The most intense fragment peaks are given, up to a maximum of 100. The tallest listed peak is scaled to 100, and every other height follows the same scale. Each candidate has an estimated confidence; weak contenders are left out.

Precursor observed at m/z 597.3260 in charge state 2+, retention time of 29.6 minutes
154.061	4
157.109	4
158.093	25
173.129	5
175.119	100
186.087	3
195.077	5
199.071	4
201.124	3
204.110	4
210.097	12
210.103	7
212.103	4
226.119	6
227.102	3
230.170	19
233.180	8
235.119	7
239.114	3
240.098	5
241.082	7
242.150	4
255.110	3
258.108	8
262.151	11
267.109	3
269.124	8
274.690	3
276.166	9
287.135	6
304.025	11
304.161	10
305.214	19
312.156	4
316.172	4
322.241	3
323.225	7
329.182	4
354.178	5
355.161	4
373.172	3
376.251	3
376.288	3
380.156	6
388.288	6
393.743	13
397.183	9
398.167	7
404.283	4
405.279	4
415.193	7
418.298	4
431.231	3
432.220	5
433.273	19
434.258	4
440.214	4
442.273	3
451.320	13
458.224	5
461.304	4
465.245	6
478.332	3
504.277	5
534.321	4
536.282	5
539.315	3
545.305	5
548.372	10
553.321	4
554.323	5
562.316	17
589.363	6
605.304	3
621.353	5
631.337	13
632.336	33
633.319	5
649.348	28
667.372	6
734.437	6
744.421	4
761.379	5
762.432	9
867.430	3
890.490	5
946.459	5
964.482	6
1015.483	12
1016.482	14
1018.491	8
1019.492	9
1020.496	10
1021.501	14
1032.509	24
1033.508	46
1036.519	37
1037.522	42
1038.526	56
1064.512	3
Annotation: 175.12 -> y1, 304.16 -> y2, 432.22 -> y3, 545.31 -> y4, 632.34 -> y5, 761.38 -> y6, 433.27 -> b1, 562.32 -> b2, 649.35 -> b3, 762.43 -> b4, 890.49 -> b5, 157.11 -> y1-H2O, 158.09 -> y1-NH3, 287.14 -> y2-NH3, 415.19 -> y3-NH3, 631.34 -> b3-H2O, 744.42 -> b4-H2O, 405.28 -> a1, 534.32 -> a2, 621.35 -> a3, 734.44 -> a4, 329.18 -> internal SLQ, 458.22 -> internal ESLQ, 305.21 -> intact tag
Peptide call: [TMTpro]-QESLQER
Estimated confidence: 0.99
Also possible: none
Elemental formula: C43[13C]7H85N13[15N]2O18
Mass error: +0.2 ppm
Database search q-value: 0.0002
Observed mass: 1192.637 Da

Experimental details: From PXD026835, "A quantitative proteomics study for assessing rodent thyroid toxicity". Organism: Rattus norvegicus. Conditions of this sample: strain: Wistar (RjHan:WI), male; material: liver; fraction: 2. The proteins underwent trypsin digestion. Instrument: Q Exactive HF; fragmentation: HCD.